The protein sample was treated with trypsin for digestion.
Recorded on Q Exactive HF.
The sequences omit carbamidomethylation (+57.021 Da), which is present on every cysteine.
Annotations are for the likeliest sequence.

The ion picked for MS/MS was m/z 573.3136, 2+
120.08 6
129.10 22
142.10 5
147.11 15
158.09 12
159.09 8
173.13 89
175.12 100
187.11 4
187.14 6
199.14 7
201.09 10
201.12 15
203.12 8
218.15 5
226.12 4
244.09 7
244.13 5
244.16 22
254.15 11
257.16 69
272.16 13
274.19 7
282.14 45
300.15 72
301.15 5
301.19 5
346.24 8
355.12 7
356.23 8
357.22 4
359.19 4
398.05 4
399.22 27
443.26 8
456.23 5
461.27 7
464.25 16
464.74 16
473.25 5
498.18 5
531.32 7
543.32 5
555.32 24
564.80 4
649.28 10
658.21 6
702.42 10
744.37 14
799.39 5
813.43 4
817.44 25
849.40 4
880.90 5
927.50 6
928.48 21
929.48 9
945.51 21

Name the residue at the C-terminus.
Lysine, K.

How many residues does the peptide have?
Length: 10 residues.

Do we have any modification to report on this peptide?
No.

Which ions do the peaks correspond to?
147.11: y1 +K
218.15: y2 +A
346.24: y3 +K
461.27: y4 +D
702.42: y6 +QL
817.44: y7 +D
945.51: y8 +Q
473.25: y8^2
201.12: b2 +SI
928.48: b8
464.74: b8^2
129.10: y1-H2O
443.26: y4-H2O
927.50: y8-H2O
464.25: y8-H2O^2
456.23: b8-NH3^2
173.13: a2
301.19: a3
564.80: parent-NH3^2

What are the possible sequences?
SIQDQLDKAK - very strong, 99%

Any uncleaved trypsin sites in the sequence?
1; cleavage was missed after K8.